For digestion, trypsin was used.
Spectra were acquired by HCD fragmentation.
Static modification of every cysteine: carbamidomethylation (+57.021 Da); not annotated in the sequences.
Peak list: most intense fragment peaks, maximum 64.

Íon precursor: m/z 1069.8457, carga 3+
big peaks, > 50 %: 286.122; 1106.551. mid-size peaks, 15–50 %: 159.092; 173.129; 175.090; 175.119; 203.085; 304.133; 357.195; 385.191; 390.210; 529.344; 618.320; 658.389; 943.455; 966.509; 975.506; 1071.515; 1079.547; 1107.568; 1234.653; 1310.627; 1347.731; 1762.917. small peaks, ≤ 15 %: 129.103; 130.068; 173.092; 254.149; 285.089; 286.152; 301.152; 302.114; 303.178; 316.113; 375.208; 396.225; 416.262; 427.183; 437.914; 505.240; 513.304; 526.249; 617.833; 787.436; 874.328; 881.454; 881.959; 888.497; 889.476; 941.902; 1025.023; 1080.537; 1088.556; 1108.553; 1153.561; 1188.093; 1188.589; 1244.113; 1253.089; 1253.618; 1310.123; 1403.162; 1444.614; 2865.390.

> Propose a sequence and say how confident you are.
1. MATVWDEAEQDGIGEEVLKMSTEEIIQR [firm, 99%]

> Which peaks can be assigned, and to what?
175.119 (y1); 303.178 (y2); 416.262 (y3); 529.344 (y4); 658.389 (y5); 787.436 (y6); 975.506 (y8); 1106.551 (y9); 1234.653 (y10); 617.833 (y10 2+); 1347.731 (y11); 881.454 (y15 2+); 966.509 (y17 2+); 1188.093 (y21 2+); 1310.123 (y23 2+); 1403.162 (y24 2+); 203.085 (b2); 304.133 (b3); 286.152 (y2-NH3); 1079.547 (y19-NH3 2+); 1244.113 (y22-NH3 2+); 286.122 (b3-H2O); 385.191 (b4-H2O); 175.090 (a2); 173.092 (internal AT); 302.114 (internal WD); 316.113 (internal DEA); 159.092 (imm W); 881.959 (y15 2+ isotope); 1188.589 (y21 2+ isotope); 1310.627 (y23 2+ isotope)